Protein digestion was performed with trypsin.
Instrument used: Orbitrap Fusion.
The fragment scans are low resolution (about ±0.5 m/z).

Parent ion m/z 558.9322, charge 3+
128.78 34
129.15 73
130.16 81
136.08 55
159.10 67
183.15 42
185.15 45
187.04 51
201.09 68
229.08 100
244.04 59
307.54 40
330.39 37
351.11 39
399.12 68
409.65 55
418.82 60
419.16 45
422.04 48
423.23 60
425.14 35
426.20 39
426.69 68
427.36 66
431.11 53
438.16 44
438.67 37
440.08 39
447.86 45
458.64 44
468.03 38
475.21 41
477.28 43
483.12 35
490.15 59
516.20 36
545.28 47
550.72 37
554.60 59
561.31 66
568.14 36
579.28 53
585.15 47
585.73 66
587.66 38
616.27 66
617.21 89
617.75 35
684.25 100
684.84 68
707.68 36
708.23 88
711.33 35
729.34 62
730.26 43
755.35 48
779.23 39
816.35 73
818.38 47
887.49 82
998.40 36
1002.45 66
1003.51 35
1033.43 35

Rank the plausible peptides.
GADPTHM(+15.99)IQM(+15.99)AETLK - 99%

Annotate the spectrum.
490.15 = y4 | 561.31 = y5 +A | 418.82 = y7(2+) +QM(+15.99) | 475.21 = y8(2+) +I | 617.21 = y10(2+) +HM(+15.99) | 244.04 = b3 +GAD | 579.28 = b6 +PTH | 129.15 = b2 or y1-18 | 708.23 = y6 or b13(2+)

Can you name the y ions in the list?
y4, y5, y7, y8 and y10.

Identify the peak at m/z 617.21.
m/z 617.21 corresponds to y10(2+), i.e. the last 10 residues (HMIQMAETLK), charge 2+.

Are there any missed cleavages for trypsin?
Zero missed sites.

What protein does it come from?
Methylenetetrahydrofolate reductase (Tery_4692, Q10VR8), residues 24 to 38.